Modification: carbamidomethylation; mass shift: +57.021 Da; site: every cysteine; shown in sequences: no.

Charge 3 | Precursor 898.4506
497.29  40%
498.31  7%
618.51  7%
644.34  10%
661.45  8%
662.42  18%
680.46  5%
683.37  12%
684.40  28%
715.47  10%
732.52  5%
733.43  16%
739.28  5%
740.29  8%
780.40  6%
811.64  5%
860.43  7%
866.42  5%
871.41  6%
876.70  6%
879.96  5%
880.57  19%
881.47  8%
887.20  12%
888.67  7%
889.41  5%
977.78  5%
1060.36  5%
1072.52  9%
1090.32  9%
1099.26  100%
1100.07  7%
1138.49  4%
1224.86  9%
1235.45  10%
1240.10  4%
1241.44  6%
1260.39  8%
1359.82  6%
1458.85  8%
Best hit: VISLTDDTSKVSLVYGQM(+15.99)NEPPGAR
ID confidence: 0.99
Could also be: none in contention
Modifications: oxidation on M18 | Chemical formula: C115H189N31O41S | Explained intensity: 58% | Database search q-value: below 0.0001 | Neutral mass: 2692.330 Da | Residues the ladder does not order: V1-I2, S3-K10, V11-L13, G16-Q17, N19-E20, P21-G23
Marked peaks: y5 (497.29), y5 isotope (498.31), y11++ (618.51), b13++ (680.46), y13-H2O++ (715.47), y7 (740.29), b15++ (811.64), y8 (887.20), b18++ (977.78), b10 (1060.36), y10 (1072.52), b20-H2O++ or y20++ (1090.32), b20++ (1099.26), b23++ (1224.86), y11 (1235.45), y23++ (1241.44), b24++ (1260.39), b13 (1359.82), b14 (1458.85)

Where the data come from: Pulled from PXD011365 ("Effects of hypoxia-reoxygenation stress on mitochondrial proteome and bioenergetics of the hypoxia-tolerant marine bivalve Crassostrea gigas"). The sample analysed here came from Magallana gigas. Experimental condition: material: gill mitochondria; extract: phosphoprotein-enriched mitochondrial proteins. The digestion used trypsin. The fragment scans are low resolution (about ±0.5 m/z).